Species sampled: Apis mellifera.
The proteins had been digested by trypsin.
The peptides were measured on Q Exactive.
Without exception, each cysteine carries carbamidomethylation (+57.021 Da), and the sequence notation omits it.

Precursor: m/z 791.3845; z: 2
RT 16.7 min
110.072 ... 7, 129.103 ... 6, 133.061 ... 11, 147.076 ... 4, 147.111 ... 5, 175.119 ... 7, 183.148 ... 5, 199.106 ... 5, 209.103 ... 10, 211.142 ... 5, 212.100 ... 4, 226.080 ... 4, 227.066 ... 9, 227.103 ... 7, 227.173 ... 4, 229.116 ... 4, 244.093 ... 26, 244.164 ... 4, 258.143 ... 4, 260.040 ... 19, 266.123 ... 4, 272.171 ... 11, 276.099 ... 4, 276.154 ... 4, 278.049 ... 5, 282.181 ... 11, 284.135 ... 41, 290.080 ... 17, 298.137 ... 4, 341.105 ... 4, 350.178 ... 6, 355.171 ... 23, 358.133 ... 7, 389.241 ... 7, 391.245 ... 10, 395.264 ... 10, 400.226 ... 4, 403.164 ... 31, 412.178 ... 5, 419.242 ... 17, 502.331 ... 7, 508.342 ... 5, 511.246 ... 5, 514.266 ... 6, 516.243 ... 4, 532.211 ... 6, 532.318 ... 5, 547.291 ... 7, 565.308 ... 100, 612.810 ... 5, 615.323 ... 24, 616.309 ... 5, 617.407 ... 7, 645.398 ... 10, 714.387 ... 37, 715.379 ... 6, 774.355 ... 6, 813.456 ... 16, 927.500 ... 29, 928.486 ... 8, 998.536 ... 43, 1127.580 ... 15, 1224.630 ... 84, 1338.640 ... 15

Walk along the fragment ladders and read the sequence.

The precursor at m/z 791.3845 with charge 2+ has a neutral mass of 1580.754 Da.

Stepping through the y ions from the C-terminus, beginning from water plus a proton (19.018):
y1 175.119: +156.101 = R
y2 272.171: +97.052 = P
y3 400.226: +128.055 = Q
y5 615.323: +215.097 = possibly N + T, or Q + S
y6 714.387: +99.064 = V
y7 813.456: +99.069 = V
y8 927.500: +114.044 = N
y9 998.536: +71.036 = A
y10 1127.580: +129.044 = E
y11 1224.630: +97.050 = P
Last y -> MH+ (whole peptide): 357.13 = an open gap

The b series goes from the N-terminus, and its starting value is a proton (1.007):
b2 244.093: +243.086 = possibly D + Q, or E + N, or G + W
b3 358.133: +114.040 = N

Putting the steps together: <243.086>NPEANVV<215.097>QPR. This is not a full sequence.

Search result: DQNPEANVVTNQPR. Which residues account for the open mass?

243.086 = DQ (calculated 243.086)
215.097 = TN (calculated 215.091)
Total: 1580.754 Da calculated, 1580.754 Da from the precursor.

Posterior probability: 99%
Annotation:
1224.630 y11
998.536 y9
714.387 y6
927.500 y8
244.093 b2
615.323 y5
813.456 y7
1127.580 y10
272.171 y2
227.066 b2-NH3
175.119 y1
358.133 b3
226.080 b2-H2O
341.105 b3-NH3
298.137 internal PEA
400.226 y3